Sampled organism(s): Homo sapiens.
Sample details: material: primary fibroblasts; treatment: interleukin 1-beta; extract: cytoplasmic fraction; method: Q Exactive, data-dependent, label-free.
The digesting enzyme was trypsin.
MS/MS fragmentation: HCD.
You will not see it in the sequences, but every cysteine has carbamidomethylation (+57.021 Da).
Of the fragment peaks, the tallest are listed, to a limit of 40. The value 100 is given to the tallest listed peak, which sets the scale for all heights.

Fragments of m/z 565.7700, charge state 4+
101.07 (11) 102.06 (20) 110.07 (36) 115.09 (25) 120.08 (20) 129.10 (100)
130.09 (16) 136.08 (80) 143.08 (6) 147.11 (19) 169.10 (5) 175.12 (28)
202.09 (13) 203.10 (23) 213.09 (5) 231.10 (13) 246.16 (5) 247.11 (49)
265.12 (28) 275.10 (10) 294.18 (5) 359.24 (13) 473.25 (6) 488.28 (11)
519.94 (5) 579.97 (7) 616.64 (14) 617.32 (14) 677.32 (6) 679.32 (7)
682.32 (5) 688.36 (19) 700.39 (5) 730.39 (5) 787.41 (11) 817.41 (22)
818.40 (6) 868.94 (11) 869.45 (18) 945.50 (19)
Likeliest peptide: EYTEYN(+0.98)EEKKKEAEELAR, 0.65; EYTEYNEEKKKEAEELAR via the M+1 peak, 0.35
Either deamidation, or the instrument picked a heavier isotope.
Protein: STAM-binding protein (STAMBP, O95630); Organism: Homo sapiens; Observed mass: 2259.051 Da
Identified fragments (top candidate): y1 (175.12); y2 (246.16); y3 (359.24); y4 (488.28); y5 (617.32); y6 (688.36); y7 (817.41); y8 (945.50); y8++ (473.25); y12++ (730.39); y14++ (869.45); y14+++ (579.97); b2-H2O (275.10); a1 (102.06); a2 (265.12); internal TE-CO (203.10); internal TE-H2O (213.09); internal TE (231.10); immonium Y (136.08)